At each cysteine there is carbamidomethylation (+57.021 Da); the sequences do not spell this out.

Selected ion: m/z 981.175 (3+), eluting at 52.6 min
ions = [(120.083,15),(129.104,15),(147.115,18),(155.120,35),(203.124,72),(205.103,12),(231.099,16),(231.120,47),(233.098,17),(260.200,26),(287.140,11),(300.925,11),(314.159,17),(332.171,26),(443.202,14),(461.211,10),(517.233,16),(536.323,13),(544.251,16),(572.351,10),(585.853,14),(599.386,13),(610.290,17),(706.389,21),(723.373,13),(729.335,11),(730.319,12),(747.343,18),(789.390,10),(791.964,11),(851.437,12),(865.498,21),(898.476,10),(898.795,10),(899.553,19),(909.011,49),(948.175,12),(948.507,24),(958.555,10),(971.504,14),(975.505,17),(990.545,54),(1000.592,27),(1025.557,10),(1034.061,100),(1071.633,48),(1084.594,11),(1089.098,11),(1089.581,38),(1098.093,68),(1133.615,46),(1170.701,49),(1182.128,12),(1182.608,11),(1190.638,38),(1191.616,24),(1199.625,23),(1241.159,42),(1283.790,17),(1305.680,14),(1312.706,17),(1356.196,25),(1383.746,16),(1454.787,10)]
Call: VMTETNAQSYSFNNAIVATGSRPIEIK [secure]
Mods: none
Chemical formula: C127H205N35O43S
Theoretical neutral mass: 2940.4651 Da
Bond coverage: 19 of 26
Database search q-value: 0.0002
From protein: Dihydrolipoyl dehydrogenase (lpdA, A0AAW9K3A7)
Residues: 130-156
Taxon: Carnobacterium maltaromaticum
Residues whose order the peaks leave open: V1-M2, N13-A15, G20-R22, P23-E25
Annotation:
1034.061: y19^2
203.124: a2
1098.093: y20^2
990.545: y18^2
909.011: y17^2
1170.701: y11
1071.633: y10
231.120: b2
1133.615: y21^2
1241.159: y23^2
1089.581: y20-NH3^2
1190.638: y22^2
1000.592: y9
260.200: y2
332.171: b3
1356.196: y25^2
865.498: y16^2
899.553: y8
147.115: y1
747.343: b7
975.505: parent-NH3^3
233.098: int(MT)
314.159: b3-H2O
1283.790: y12
544.251: b5-H2O
231.099: int(TE)
129.104: y1-H2O
120.083: imm(F)
585.853: y11^2
443.202: b4-H2O
1305.680: y24^2
599.386: y5
536.323: y10^2
730.319: b7-NH3
1182.128: y22-NH3^2
205.103: int(MT-CO)
729.335: b7-H2O
1089.098: y20-H2O^2
791.964: y15^2
287.140: int(TNA)
1025.557: y19-NH3^2
461.211: b4
Further peaks fit a co-eluting peptide: SAFTTAAIDLGAHPEYLGK/2 at m/z 981.52, with y6 706.389, y9 971.504, y10 1084.594, y11 1199.625, y12 1312.706, y13 1383.746, y14 1454.787

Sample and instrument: Conditions of this sample: material: bacterial cells; medium: meat simulation medium; time: exponential growth phase. The proteins were cleaved with trypsin. The spectra come from Q Exactive HF-X, and fragmentation was by HCD.